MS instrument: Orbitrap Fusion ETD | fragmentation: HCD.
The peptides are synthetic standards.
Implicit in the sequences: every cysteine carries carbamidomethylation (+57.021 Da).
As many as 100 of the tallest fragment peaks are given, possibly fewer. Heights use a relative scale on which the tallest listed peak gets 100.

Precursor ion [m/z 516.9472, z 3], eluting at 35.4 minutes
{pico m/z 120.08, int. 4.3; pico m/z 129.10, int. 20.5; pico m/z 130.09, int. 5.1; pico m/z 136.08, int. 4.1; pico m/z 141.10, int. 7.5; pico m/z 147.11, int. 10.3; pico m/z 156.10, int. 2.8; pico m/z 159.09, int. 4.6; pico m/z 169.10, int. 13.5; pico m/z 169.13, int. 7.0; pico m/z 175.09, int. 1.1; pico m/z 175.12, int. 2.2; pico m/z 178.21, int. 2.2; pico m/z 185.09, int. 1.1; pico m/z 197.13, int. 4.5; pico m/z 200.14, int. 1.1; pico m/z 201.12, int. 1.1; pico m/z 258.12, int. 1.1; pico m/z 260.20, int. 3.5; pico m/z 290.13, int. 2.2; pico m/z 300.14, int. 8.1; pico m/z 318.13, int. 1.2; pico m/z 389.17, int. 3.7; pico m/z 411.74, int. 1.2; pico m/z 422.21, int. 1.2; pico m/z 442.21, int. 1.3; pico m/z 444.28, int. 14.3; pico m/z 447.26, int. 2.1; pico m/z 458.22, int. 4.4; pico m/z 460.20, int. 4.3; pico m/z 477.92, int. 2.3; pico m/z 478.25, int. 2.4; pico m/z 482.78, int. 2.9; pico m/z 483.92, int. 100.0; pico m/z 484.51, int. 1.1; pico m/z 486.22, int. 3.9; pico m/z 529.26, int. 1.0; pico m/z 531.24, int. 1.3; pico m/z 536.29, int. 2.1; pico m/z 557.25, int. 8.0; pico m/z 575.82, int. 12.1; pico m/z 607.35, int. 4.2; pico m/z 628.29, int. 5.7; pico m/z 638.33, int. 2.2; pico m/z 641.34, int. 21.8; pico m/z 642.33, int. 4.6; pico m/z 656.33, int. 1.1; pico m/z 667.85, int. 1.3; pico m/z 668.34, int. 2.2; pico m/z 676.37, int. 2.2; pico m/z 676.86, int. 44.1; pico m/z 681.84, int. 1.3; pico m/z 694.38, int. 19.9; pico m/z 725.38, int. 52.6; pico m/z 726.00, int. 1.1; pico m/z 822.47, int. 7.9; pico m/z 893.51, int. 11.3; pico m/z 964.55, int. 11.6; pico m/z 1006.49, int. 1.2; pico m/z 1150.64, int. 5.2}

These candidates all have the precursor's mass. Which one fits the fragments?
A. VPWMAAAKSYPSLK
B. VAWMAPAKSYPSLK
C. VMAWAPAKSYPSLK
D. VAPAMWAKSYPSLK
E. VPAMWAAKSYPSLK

It is E, VPAMWAAKSYPSLK.

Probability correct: 0.99
Annotation: 147.11 = y1, 260.20 = y2, 444.28 = y4, 607.35 = y5, 694.38 = y6, 822.47 = y7, 411.74 = y7++, 893.51 = y8, 447.26 = y8++, 964.55 = y9, 482.78 = y9++, 1150.64 = y10, 575.82 = y10++, 641.34 = y11++, 676.86 = y12++, 725.38 = y13++, 483.92 = y13+++, 197.13 = b2, 656.33 = b6, 129.10 = y1-H2O, 130.09 = y1-NH3, 676.37 = y6-H2O, 667.85 = y12-H2O++, 668.34 = y12-NH3++, 169.13 = a2, 141.10 = int(PA-CO), 169.10 = int(PA), 185.09 = int(PS), 200.14 = int(AK), 201.12 = int(SL), 258.12 = int(WA), 290.13 = int(MW-CO), 300.14 = int(PAM), 318.13 = int(MW), 389.17 = int(AMW), 460.20 = int(AMWA), 486.22 = int(PAMW), 557.25 = int(PAMWA), 628.29 = int(PAMWAA), 136.08 = Y immonium, 159.09 = W immonium